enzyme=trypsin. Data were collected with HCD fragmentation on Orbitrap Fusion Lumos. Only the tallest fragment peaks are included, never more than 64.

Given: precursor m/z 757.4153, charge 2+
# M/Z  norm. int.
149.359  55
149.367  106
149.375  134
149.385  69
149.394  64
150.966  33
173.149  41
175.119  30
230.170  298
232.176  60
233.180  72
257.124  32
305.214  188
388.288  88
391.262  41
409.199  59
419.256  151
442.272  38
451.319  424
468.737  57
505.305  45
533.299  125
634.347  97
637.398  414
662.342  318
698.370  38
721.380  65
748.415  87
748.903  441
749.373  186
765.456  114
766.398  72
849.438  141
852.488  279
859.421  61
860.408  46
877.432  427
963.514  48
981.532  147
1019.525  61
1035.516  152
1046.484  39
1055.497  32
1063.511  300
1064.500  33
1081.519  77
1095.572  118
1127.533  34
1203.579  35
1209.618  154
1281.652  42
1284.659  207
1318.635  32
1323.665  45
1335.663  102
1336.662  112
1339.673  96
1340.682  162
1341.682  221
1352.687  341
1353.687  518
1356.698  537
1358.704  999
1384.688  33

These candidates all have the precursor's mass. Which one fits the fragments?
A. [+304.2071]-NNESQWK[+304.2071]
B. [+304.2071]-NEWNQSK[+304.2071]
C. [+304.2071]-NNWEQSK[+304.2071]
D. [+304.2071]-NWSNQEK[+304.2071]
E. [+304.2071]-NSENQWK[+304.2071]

Which one? A, [+304.2071]-NNESQWK[+304.2071]. Totals of matched b and y ions: 12 for A, 4 for B, 6 for C, 4 for D and 8 for E.

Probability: 99%
Peak identities: 748.903 -> p-17^2+, 877.432 -> b5, 451.319 -> y1, 637.398 -> y2, 662.342 -> b3, 1063.511 -> b6, 852.488 -> y4, 305.214 -> whole tag, 749.373 -> b4, 1035.516 -> a6, 419.256 -> b1, 981.532 -> y5, 849.438 -> a5, 533.299 -> b2, 1095.572 -> y6, 765.456 -> y3, 634.347 -> a3, 748.415 -> p-18^2+, 721.380 -> a4, 859.421 -> b5-18, 963.514 -> y5-18, 860.408 -> b5-17, 505.305 -> a2, 391.262 -> a1, 1046.484 -> b6-17